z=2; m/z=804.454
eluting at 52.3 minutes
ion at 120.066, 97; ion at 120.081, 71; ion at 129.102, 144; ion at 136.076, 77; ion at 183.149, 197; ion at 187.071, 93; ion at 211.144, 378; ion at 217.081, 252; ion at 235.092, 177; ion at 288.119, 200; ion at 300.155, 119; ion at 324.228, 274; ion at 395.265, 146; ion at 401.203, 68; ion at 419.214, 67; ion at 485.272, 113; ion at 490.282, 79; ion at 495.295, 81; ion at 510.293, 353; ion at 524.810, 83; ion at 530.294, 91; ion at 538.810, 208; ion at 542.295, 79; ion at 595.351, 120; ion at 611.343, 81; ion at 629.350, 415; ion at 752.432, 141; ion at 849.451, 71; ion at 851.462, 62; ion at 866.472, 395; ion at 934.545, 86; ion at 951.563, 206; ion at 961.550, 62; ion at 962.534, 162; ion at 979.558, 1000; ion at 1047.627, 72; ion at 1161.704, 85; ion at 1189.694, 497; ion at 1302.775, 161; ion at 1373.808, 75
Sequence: KEGGLGPINIPLLADT - very strong, 99%
Chemical formula: C72H122N18O23
Explained intensity: 91%
Bond coverage: 10 of 15
Source protein: Peroxiredoxin TSA1 (TSA1, P34760)
Location: 89-104
Taxon: Saccharomyces cerevisiae
Termini: one end was not made by the enzyme
Stretches of unproven order: K1-L5, P7-I8
Fragment annotation:
120.066  y1
183.149  int(PI-CO)
187.071  int(EG)
211.144  int(PI)
217.081  y2-H2O
235.092  y2
288.119  y3-H2O
300.155  int(LAD)
324.228  int(IPL)
395.265  int(PLLA)
401.203  y4-H2O
419.214  y4
485.272  b5
490.282  b10^2
510.293  int(PLLAD)
530.294  b11-NH3^2
538.810  b11^2
542.295  b6
595.351  b12^2
611.343  y6-H2O
629.350  y6
752.432  b8
849.451  b9-NH3
866.472  b9
951.563  a10
961.550  b10-H2O
962.534  b10-NH3
979.558  b10
1161.704  a12
1189.694  b12
1302.775  b13
1373.808  b14

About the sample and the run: Source species: Saccharomyces cerevisiae. Experimental condition: material: affinity-purified protein complexes from cell lysate; medium: YPD rich medium; time: grown to OD600 1.0; extract: anti-FLAG or IgG bead affinity purification, on-bead trypsin digest. Digested with trypsin. The mass spectrometer used was Q Exactive HF, with HCD as the fragmentation method.